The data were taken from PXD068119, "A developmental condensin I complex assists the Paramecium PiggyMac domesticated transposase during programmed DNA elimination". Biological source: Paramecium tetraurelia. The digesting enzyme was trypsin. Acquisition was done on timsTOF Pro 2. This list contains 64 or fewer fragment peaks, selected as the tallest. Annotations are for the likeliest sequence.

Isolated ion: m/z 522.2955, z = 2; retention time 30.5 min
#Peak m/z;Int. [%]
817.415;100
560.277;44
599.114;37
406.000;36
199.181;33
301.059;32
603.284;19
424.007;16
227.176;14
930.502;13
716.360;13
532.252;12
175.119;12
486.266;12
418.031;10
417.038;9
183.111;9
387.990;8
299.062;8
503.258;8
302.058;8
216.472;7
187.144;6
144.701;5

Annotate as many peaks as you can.
175.119: y(1)
199.181: a(2)
227.176: b(2)
532.252: y(4)
603.284: y(5)
716.360: y(6)
817.415: y(7)
930.502: y(8)

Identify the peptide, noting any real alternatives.
ILTLANNER
Conf.: very strong, 99%
Other candidates: none

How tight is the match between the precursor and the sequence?
That is an error of -0.6 ppm, since the calculated m/z is 522.2958.

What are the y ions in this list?
y1, y4, y5, y6, y7 and y8.

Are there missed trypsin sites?
No missed cleavages.